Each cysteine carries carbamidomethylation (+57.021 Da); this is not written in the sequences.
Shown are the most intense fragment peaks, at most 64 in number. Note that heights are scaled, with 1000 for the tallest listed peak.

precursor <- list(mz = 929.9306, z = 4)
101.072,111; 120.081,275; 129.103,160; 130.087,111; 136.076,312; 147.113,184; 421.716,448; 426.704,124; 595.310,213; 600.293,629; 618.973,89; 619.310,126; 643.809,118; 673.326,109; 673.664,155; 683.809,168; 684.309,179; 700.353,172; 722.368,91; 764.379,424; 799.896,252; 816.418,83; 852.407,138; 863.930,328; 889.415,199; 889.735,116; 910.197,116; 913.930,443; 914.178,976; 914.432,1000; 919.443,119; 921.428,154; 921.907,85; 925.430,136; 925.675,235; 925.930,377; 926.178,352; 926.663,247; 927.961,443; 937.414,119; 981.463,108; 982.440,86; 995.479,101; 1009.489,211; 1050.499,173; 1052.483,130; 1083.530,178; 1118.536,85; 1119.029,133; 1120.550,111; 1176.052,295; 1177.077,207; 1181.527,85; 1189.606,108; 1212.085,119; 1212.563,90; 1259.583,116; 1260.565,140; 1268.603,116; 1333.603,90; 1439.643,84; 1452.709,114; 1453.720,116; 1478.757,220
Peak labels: {"101.072": "imm. Q", "120.081": "imm. F", "129.103": "y(1)-H2O", "130.087": "y(1)-NH3", "136.076": "imm. Y", "147.113": "y(1)", "421.716": "b(7)(2+)", "426.704": "y(6)(2+)", "600.293": "b(10)(2+)", "618.973": "b(16)(3+)", "619.310": "b(16)(3+) iso1", "643.809": "b(11)(2+)", "673.326": "b(17)(3+)", "673.664": "b(17)(3+) iso1", "683.809": "y(11)(2+)", "684.309": "y(11)(2+) iso1", "700.353": "b(12)(2+)", "764.379": "b(13)(2+)", "799.896": "b(14)(2+)", "852.407": "y(6)", "863.930": "b(15)(2+)", "913.930": "p-CH4SO(4+)", "914.178": "p-CH4SO(4+) iso1", "914.432": "p-CH4SO(4+) iso2", "919.443": "b(16)-NH3(2+)", "925.430": "p-H2O(4+)", "925.675": "p-NH3(4+)", "925.930": "p-NH3(4+) iso1", "926.178": "p-NH3(4+) iso2", "927.961": "b(16)(2+)", "981.463": "y(7)", "1009.489": "b(17)(2+)", "1052.483": "y(8)", "1118.536": "b(19)(2+)", "1119.029": "b(19)(2+) iso1", "1176.052": "b(20)(2+)", "1181.527": "y(9)", "1259.583": "y(21)(2+)", "1268.603": "b(22)(2+)"}
Sequence: ASQRRQDLEDSLQAQQYFADANEAESWM[Oxidation]REK, secure
Modifications: oxidation on M28; Calculated monoisotopic mass: 3715.6921 Da; Precursor mass error: +0.3 ppm; Intensity explained: 75%; Cleavages seen: 16 of 30; From protein: Spectrin alpha chain, non-erythrocytic 1 (SPTAN1, Q13813); Taxon: Homo sapiens; Observed mass: 3715.693 Da

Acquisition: The biological material was derived from Homo sapiens. Experimental condition: method: Q Exactive, LC-MS/MS. The peptides come from proteins digested with trypsin. The spectra were recorded with HCD fragmentation.